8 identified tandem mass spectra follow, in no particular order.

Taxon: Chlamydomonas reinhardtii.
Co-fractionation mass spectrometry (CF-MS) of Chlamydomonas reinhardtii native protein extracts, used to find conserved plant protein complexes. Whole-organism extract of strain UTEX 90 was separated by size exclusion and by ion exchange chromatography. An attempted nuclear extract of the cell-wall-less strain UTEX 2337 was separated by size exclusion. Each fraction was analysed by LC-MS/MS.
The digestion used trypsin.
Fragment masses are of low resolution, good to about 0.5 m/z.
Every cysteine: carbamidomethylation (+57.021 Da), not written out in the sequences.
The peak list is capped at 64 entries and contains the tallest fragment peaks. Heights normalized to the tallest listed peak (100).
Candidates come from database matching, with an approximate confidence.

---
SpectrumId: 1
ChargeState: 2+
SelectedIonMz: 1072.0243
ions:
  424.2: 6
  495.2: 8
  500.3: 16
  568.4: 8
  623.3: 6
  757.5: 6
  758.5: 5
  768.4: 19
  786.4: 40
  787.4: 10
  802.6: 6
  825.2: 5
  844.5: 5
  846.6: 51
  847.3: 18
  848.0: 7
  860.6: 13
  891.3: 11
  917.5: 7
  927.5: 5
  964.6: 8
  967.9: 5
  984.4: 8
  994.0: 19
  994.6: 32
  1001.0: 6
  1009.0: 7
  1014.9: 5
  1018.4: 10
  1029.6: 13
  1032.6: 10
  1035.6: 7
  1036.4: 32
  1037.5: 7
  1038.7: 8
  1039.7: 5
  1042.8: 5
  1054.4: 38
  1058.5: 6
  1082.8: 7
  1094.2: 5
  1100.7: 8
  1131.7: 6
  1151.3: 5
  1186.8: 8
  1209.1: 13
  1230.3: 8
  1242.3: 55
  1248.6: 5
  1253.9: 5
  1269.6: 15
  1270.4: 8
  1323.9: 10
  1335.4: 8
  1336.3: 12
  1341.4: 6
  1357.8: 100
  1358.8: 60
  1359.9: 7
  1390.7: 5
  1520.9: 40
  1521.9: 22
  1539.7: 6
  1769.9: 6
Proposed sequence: MYEAKYPEVDDVVMVQVK
P(correct): 99%
Explained peaks:
| m/z | ion |
|---|---|
| 424.2 | b3 |
| 495.2 | b4 |
| 623.3 | b5 |
| 768.4 | b6-H2O |
| 786.4 | b6 |
| 787.4 | b6 iso1 |
| 802.6 | y7 |
| 825.2 | y14++ |
| 860.6 | y15++ |
| 917.5 | y8 |
| 984.4 | a8 |
| 994.6 | b8-H2O |
| 1032.6 | y9 |
| 1131.7 | y10 |
| 1357.8 | y12 |
| 1358.8 | y12 iso1 |
| 1520.9 | y13 |
| 1521.9 | y13 iso1 |
| 1539.7 | b13 |
| 1769.9 | b15 |

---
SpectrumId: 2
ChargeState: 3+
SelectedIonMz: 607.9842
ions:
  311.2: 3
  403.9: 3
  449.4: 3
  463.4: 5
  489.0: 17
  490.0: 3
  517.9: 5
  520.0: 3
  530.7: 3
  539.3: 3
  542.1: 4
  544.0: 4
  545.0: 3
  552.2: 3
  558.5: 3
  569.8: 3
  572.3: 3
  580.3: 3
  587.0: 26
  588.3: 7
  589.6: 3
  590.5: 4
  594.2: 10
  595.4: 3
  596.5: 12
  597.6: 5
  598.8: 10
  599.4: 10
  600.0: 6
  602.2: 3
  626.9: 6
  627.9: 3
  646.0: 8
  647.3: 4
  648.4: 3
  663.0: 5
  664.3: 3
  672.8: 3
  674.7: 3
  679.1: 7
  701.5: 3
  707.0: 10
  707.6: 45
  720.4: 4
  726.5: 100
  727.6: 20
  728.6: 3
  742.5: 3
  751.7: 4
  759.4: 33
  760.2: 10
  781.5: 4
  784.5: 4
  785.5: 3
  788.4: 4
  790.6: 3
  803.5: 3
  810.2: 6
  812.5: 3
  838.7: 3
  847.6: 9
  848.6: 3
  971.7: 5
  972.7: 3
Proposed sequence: ALRMSGGDHLHSGTVVGK
P(correct): 90%
Explained peaks:
| m/z | ion |
|---|---|
| 489.0 | y15-H2O+++ or y15-NH3+++ |
| 599.4 | b6-NH3 |
| 647.3 | y7 |
| 784.5 | y8 |
| 785.5 | y8 iso1 |
| 788.4 | b8 |

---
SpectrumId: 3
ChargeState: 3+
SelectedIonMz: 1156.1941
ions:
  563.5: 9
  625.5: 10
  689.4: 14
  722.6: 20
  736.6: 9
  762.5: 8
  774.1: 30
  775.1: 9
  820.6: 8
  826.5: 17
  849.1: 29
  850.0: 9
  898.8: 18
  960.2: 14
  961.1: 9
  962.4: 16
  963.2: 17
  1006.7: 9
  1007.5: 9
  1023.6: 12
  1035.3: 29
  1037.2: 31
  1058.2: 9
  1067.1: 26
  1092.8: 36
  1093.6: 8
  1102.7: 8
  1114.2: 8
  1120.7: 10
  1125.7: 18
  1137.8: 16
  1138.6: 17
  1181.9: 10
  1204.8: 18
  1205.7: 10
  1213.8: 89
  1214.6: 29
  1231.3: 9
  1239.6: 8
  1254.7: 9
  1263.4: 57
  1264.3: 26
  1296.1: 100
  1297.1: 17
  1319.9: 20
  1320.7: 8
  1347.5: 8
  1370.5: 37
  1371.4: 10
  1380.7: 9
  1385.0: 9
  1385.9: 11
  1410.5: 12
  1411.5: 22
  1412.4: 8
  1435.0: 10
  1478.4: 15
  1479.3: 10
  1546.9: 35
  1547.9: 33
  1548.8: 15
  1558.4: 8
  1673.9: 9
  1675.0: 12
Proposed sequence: YSTCSETLVLEDGSEVGPCSAVWIHPVNGM(+15.99)R
P(correct): 99%
Explained peaks:
| m/z | ion |
|---|---|
| 563.5 | y9++ |
| 689.4 | y6 |
| 820.6 | y14++ |
| 826.5 | y7 |
| 849.1 | y15++ |
| 898.8 | y16++ |
| 963.2 | y17++ or b18++ |
| 1006.7 | y18++ |
| 1023.6 | b9-H2O |
| 1035.3 | y19++ |
| 1092.8 | y20++ |
| 1125.7 | y9 |
| 1213.8 | y22++ |
| 1263.4 | y23++ |
| 1319.9 | y24++ |
| 1370.5 | y25++ |
| 1380.7 | b12-H2O or b25-H2O++ |
| 1435.0 | y26++ |
| 1478.4 | y27++ |
| 1558.4 | y28++ |

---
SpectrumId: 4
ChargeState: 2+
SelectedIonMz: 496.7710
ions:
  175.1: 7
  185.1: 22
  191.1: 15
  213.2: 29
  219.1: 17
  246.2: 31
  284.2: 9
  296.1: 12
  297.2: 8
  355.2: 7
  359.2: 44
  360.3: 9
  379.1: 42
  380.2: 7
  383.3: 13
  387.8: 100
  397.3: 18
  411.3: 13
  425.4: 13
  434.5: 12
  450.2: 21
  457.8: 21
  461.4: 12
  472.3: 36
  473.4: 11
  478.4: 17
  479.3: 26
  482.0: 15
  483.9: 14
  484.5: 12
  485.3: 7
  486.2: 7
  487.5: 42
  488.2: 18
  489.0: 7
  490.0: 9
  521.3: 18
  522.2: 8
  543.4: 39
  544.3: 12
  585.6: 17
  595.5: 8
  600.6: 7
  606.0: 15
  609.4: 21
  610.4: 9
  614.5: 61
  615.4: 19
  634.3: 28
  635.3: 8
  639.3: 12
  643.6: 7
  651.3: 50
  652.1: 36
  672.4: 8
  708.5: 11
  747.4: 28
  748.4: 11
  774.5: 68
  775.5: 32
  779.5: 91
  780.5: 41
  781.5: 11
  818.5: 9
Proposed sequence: AFCAALLAR
P(correct): 99%
Explained peaks:
| m/z | ion |
|---|---|
| 175.1 | y1 |
| 191.1 | a2 |
| 219.1 | b2 |
| 246.2 | y2 |
| 359.2 | y3 |
| 360.3 | y3 iso1 |
| 379.1 | b3 |
| 380.2 | b3 iso1 |
| 387.8 | y7++ |
| 450.2 | b4 |
| 461.4 | y8++ |
| 472.3 | y4 |
| 473.4 | y4 iso1 |
| 487.5 | prec-H2O++ |
| 521.3 | b5 |
| 522.2 | b5 iso1 |
| 543.4 | y5 |
| 544.3 | y5 iso1 |
| 614.5 | y6 |
| 615.4 | y6 iso1 |
| 634.3 | b6 |
| 635.3 | b6 iso1 |
| 747.4 | b7 |
| 748.4 | b7 iso1 |
| 774.5 | y7 |
| 775.5 | y7 iso1 |
| 818.5 | b8 |

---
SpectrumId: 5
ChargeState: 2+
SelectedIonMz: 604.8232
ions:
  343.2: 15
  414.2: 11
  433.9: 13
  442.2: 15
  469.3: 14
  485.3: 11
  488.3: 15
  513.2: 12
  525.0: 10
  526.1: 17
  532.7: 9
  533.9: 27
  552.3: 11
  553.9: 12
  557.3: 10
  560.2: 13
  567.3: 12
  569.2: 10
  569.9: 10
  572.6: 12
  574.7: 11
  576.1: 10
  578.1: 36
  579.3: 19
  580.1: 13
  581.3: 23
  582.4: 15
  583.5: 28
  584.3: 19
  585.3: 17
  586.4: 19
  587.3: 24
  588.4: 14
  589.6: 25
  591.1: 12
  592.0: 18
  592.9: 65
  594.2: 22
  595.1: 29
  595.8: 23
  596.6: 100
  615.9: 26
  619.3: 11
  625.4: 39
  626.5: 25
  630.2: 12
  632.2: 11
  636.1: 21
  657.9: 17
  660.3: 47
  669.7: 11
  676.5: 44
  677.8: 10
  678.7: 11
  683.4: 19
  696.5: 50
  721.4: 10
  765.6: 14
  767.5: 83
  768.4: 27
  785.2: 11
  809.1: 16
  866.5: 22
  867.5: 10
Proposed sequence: AAEAVAAHEALR
P(correct): 99%
Explained peaks:
| m/z | ion |
|---|---|
| 343.2 | b4 |
| 414.2 | a5 |
| 442.2 | b5 |
| 488.3 | y4 |
| 513.2 | b6 |
| 595.8 | prec-H2O++ |
| 625.4 | y5 |
| 696.5 | y6 |
| 721.4 | b8 |
| 767.5 | y7 |
| 768.4 | y7 iso1 |
| 866.5 | y8 |
| 867.5 | y8 iso1 |

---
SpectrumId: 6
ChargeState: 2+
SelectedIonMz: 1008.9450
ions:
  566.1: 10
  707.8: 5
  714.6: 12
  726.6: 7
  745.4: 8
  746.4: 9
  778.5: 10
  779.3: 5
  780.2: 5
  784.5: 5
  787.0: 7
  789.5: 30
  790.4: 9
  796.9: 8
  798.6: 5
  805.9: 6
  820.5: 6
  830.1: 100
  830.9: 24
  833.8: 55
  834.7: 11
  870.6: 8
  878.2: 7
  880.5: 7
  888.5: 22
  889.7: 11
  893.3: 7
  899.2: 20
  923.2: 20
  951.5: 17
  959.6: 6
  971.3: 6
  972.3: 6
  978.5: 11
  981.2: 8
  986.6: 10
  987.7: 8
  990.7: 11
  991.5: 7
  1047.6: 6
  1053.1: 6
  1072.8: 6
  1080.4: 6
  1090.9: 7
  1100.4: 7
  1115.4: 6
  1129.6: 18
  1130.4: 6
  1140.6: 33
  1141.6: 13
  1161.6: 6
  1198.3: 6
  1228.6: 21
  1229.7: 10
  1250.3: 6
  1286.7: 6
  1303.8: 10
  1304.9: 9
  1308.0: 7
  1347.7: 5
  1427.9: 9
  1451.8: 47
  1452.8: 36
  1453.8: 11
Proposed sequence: GYGFCEYHDVGTAQSAVR
P(correct): 90%
Explained peaks:
| m/z | ion |
|---|---|
| 714.6 | y7-H2O or b6 |
| 789.5 | y8 |
| 790.4 | y8 iso1 |
| 796.9 | y14++ |
| 870.6 | y15++ or y9-H2O |
| 888.5 | y9 |
| 899.2 | y16++ |
| 986.6 | a8 or y10-NH3 |
| 1129.6 | b9 |
| 1130.4 | b9 iso1 |
| 1140.6 | y11 |
| 1141.6 | y11 iso1 |
| 1228.6 | b10 |
| 1229.7 | b10 iso1 |
| 1286.7 | y12-NH3 |
| 1303.8 | y12 |
| 1304.9 | y12 iso1 |

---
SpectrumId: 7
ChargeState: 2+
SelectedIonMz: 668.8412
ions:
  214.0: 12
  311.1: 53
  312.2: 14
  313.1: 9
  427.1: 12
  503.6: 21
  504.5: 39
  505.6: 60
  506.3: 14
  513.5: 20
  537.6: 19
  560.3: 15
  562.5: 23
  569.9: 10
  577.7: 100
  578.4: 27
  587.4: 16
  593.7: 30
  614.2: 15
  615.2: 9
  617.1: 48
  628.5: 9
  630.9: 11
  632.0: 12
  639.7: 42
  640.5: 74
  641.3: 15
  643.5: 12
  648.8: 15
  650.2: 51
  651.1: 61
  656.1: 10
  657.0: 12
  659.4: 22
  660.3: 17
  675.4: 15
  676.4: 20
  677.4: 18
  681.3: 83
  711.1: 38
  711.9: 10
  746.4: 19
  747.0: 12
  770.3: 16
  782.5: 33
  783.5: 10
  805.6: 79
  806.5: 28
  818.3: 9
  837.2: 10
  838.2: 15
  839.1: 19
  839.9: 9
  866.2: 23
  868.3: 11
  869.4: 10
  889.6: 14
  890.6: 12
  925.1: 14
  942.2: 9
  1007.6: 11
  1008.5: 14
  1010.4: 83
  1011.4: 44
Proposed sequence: VNIPSYMCKPK
P(correct): 85%
Explained peaks:
| m/z | ion |
|---|---|
| 214.0 | b2 |
| 562.5 | y9++ |
| 805.6 | b7 |
| 806.5 | b7 iso1 |
| 1010.4 | y8 |
| 1011.4 | y8 iso1 |

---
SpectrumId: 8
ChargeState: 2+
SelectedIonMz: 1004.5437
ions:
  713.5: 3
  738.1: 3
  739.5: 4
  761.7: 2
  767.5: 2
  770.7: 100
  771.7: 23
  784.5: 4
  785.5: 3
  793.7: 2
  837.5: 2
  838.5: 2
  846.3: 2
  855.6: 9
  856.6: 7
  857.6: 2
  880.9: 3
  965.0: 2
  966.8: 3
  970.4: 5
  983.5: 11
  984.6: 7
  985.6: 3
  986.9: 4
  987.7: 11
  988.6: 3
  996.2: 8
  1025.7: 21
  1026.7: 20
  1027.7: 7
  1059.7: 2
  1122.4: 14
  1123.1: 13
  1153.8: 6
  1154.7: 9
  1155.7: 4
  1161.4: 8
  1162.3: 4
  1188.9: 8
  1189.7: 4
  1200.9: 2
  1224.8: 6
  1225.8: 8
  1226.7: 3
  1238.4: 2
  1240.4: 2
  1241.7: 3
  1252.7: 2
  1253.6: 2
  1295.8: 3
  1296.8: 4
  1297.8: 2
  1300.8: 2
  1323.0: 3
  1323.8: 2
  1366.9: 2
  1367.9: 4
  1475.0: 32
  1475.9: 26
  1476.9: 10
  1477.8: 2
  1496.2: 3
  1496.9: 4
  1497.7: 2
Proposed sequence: SQAELLAAAQPDAAAVAAALR
P(correct): 90%
Explained peaks:
| m/z | ion |
|---|---|
| 713.5 | b7 |
| 767.5 | b8-NH3 |
| 784.5 | b8 |
| 855.6 | b9 |
| 983.5 | b10 |
| 984.6 | b10 iso1 |
| 1025.7 | y11 |
| 1153.8 | y12 |
| 1224.8 | y13 |
| 1295.8 | y14 |
| 1366.9 | y15 |